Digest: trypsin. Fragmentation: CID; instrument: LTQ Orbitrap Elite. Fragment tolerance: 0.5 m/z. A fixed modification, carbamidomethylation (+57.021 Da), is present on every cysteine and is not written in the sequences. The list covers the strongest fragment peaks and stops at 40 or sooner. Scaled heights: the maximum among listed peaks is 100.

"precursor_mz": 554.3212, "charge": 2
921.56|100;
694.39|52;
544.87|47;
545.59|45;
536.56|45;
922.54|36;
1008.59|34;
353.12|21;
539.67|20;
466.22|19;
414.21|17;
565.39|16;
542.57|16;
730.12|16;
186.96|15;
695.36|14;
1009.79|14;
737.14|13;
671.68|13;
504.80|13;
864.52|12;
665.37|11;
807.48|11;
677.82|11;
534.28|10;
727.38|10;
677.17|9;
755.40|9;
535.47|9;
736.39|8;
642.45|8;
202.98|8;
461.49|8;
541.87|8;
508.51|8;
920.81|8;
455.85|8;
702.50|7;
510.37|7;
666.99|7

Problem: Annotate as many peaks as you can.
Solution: b2 at 186.96 | y3 at 353.12 | b5 at 414.21 | y9²⁺ at 461.49 | y4 at 466.22 | y10²⁺ at 504.80 | precursor-H2O²⁺ at 544.87 | y5 at 565.39 | b7 at 642.45 | y6 at 694.39 | y6 isotope at 695.36 | a8 at 727.38 | b8 at 755.40 | y7 at 807.48 | y8 at 864.52 | y9 at 921.56 | y9 isotope at 922.54 | y10 at 1008.59

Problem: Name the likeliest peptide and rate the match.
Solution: VSGGLEVLAEK[Label:13C(6)]
ID confidence: near certain, 99%
Close rivals: nothing close

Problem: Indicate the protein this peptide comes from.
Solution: Acidic leucine-rich nuclear phosphoprotein 32 family member A (ANP32A, P39687), residues 76 to 86 (other genes whose proteins hold it: 1).

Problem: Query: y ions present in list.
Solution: y3, y4, y5, y6, y7, y8, y9 and y10.

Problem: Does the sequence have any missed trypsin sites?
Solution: No missed cleavages.

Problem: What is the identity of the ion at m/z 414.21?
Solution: The peak at m/z 414.21 is the ion b5, which here means the first 5 residues (VSGGL), charge 1+.